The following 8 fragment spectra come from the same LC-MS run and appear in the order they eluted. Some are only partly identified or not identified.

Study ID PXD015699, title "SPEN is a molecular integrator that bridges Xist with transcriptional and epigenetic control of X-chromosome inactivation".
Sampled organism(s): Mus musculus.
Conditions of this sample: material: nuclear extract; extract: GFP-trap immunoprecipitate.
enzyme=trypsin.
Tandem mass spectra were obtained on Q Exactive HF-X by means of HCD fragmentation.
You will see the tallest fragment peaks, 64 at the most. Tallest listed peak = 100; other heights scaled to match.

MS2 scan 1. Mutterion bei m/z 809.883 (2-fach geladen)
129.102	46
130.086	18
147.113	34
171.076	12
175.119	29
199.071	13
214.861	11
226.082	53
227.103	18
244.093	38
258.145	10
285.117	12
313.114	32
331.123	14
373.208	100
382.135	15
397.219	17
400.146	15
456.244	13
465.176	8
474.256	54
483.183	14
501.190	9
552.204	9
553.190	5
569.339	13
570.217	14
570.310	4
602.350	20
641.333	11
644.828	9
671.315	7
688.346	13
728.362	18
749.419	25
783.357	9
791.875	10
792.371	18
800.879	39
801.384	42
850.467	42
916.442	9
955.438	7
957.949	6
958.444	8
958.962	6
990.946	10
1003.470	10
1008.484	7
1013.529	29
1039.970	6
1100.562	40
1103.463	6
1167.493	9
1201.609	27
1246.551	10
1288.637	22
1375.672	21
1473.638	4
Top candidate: ENSSTSYTFKTPEK
Confidence: almost certain, 99%
Not ruled out: none
Protein's organism: Mus musculus
Precursor neutral mass: 1617.751 Da
Labelled peaks:
mz,ion
129.102,y1-H2O
130.086,y1-NH3
147.113,y1
226.082,b2-H2O
227.103,int. PE
244.093,b2
258.145,y2-H2O
313.114,b3-H2O
331.123,b3
373.208,y3
400.146,b4-H2O
456.244,y4-H2O
474.256,y4
501.190,b5-H2O
602.350,y5
644.828,y11++
688.346,y12++
749.419,y6
800.879,p-H2O++
801.384,p-H2O++ M+1
850.467,y7
1013.529,y8
1100.562,y9
1201.609,y10
1246.551,b11
1288.637,y11
1375.672,y12

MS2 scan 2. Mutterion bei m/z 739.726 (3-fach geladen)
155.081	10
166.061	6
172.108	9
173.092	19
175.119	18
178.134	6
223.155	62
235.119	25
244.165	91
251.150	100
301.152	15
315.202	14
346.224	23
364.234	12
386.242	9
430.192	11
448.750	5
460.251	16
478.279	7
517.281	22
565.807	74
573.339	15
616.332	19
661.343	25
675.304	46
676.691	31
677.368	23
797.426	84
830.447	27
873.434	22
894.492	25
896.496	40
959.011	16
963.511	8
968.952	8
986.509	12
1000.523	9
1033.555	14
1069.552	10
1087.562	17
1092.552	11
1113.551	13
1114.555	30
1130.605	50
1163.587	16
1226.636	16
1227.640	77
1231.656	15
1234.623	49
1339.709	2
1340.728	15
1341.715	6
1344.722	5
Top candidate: TAQEKDSLITPHVSHLSTPR
Confidence: almost certain, 99%
Not ruled out: none
Protein's organism: Mus musculus
Precursor neutral mass: 2216.156 Da
Labelled peaks:
mz,ion
155.081,b2-H2O
173.092,b2
175.119,y1
235.119,int. PH
301.152,b3
430.192,b4
448.750,y8++
460.251,y4
517.281,y9++
565.807,y10++
573.339,y5
616.332,y11++
661.343,b12++
797.426,y7
830.447,y15++
873.434,b8
894.492,y16++
896.496,y8
959.011,y17++
986.509,b9
1033.555,y9
1069.552,b10-H2O
1087.562,b10
1130.605,y10
1231.656,y11
Apparently also in the isolation window: HLLNQAVGEEAAPK, 2+, precursor 738.89. Ions: y2 244.165, b2 251.150, y3 315.202, b3 364.234, y4 386.242, b4 478.279, y11 1113.551, y12 1226.636

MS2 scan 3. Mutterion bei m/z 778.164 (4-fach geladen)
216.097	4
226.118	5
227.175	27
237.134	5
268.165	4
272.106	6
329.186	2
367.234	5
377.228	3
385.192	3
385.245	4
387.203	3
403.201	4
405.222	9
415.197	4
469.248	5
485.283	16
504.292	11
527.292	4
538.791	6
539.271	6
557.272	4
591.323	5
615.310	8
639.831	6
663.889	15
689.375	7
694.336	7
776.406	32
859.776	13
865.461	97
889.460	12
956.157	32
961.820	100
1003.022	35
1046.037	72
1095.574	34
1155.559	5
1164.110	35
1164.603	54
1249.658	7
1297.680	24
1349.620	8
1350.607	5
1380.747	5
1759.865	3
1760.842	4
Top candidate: LIGTMPGIHVSPEQQQQQLHSLREQVR
Confidence: highly likely, 90%
Not ruled out: none
Protein's organism: Mus musculus
Precursor neutral mass: 3108.627 Da
Labelled peaks:
mz,ion
227.175,b2
237.134,int. HV
268.165,int. PGI
367.234,b4-H2O
385.245,b4
403.201,int. IGTM
405.222,int. PGIH
504.292,int. PGIHV
527.292,int. LREQ
591.323,int. PGIHVS
776.406,y19+++
865.461,y22+++
961.820,y25+++
1046.037,y17++
1095.574,y18++
1164.110,y19++
1164.603,y19++ M+1
1297.680,y22++

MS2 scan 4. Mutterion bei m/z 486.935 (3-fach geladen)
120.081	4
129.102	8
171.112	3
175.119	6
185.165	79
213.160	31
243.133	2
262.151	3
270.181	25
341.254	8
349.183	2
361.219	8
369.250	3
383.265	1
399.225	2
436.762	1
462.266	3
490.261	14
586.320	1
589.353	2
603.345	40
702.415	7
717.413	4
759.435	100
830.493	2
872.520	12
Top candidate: LVQDQVGSGLLSSR
Confidence: highly likely, 90%
Not ruled out: none
Protein's organism: Mus musculus
Precursor neutral mass: 1457.783 Da
Labelled peaks:
mz,ion
175.119,y1
185.165,a2
213.160,b2
262.151,y2
349.183,y3
462.266,y4
Apparently also in the isolation window: VLGVLEVSR, 2+, precursor 486.30. Ions: b3 270.181, y3 361.219, b4 369.250, y4 490.261, y5 603.345, y6 702.415, y7 759.435, y8 872.520

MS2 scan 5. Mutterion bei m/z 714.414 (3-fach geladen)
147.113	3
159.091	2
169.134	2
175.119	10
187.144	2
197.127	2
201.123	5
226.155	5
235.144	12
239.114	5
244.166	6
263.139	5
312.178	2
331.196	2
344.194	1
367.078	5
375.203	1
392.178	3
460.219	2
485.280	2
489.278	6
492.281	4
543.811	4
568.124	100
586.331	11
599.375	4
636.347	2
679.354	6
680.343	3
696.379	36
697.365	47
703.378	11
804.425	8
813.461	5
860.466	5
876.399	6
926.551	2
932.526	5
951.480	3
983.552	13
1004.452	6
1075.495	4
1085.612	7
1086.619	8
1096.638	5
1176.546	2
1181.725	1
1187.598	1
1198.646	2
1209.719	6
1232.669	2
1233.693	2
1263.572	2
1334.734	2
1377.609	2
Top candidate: ILREGSVLDILKTPGFASPK
Confidence: highly likely, 90%
Not ruled out: none
Protein's organism: Mus musculus
Precursor neutral mass: 2140.220 Da
Labelled peaks:
mz,ion
147.113,y1
226.155,y2-H2O
244.166,y2
331.196,y3
492.281,b9++
703.378,y7
804.425,y8
932.526,y9
983.552,b9
1096.638,b10
1181.725,a11
1209.719,b11
Apparently also in the isolation window: YVELFLNSTAGASGGAYEHR, 3+, precursor 714.68. Ions: y1 175.119, b2 263.139, y2 312.178, y8 876.399, y10 1004.452, y11 1075.495, y12 1176.546, y13 1263.572, y14 1377.609

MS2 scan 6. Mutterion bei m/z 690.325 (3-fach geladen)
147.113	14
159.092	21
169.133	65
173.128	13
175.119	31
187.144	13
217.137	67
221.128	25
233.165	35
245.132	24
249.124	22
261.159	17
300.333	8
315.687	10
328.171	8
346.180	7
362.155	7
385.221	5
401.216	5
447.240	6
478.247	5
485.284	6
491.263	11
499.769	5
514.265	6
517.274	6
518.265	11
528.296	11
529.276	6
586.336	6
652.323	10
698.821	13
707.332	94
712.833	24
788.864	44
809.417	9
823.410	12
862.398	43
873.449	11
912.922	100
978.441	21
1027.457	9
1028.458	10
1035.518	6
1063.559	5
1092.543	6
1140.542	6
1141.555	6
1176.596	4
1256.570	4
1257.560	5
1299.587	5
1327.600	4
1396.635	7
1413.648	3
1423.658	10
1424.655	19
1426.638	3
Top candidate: IMTFYPTMEEFRNFSR
Confidence: highly likely, 90%
Not ruled out: none
Protein's organism: Mus musculus
Precursor neutral mass: 2067.953 Da
Labelled peaks:
mz,ion
175.119,y1
217.137,a2
221.128,int. TF-CO
245.132,b2
249.124,int. TF
328.171,b3-H2O
346.180,b3
698.821,y11-NH3++
707.332,y11++
788.864,y12++
862.398,y13++
912.922,y14++
978.441,y15++
1299.587,y10-NH3
1396.635,y11-NH3
1413.648,y11

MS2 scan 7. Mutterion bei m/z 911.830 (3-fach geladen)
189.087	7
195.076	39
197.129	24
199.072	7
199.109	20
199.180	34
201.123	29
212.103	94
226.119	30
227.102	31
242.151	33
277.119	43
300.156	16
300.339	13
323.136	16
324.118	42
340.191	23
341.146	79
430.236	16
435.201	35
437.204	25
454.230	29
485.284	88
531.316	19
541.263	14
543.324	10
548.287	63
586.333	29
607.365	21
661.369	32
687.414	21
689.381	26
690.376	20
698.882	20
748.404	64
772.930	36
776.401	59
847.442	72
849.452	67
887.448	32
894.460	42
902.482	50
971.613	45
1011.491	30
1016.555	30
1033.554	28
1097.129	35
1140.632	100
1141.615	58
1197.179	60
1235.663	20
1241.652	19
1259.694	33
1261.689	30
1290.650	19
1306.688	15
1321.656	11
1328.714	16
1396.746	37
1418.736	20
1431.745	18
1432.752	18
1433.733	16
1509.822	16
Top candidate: NPELSTQLIDIIHTAASQANKDLLK
Confidence: highly likely, 90%
Not ruled out: none
Protein's organism: Mus musculus
Precursor neutral mass: 2732.468 Da
Labelled peaks:
mz,ion
195.076,b2-NH3
212.103,b2
323.136,b3-H2O
324.118,b3-NH3
341.146,b3
437.204,b4-NH3
454.230,b4
541.263,b5
690.376,y13-NH3++
698.882,y13++
894.460,b17-NH3++
1097.129,y20++
1140.632,y21++
1141.615,y11-NH3
1197.179,y22++
1259.694,y12
1261.689,y23++
1396.746,y13

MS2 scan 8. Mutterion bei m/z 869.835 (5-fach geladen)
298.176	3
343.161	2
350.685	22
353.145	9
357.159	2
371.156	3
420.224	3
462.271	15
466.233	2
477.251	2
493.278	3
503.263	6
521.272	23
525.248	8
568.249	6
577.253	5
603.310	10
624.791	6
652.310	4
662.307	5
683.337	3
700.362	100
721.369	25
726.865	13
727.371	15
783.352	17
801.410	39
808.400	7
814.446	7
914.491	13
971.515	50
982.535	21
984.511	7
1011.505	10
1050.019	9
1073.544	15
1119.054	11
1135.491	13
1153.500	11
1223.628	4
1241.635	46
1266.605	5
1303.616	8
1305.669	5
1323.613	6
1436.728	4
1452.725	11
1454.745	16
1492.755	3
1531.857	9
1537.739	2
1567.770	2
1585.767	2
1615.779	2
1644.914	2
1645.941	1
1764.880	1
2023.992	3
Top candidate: YFKELEDLEVDGQKVEVPQPLSWYPEELAWHTNLSR
Confidence: about even, 60%
Not ruled out: none
Precursor neutral mass: 4344.139 Da
Labelled peaks:
mz,ion
298.176,int. PLS
700.362,y17+++
726.865,y12++
727.371,y6
808.400,y13++
984.511,y8
1011.505,b17++
1050.019,y17++
1266.605,b10
1452.725,y12
1615.779,y13
Apparently also in the isolation window: GAMPPAPVPPGTPAPPGPATMMPDGTLGLTPPTTER, 4+, precursor 870.18. Ions: b4 357.159, b6 525.248, y5 603.310, b8 721.369, y7 801.410, y8 914.491, y9 971.515, b12 1073.544, b14 1241.635, y14 1454.745, b17 1492.755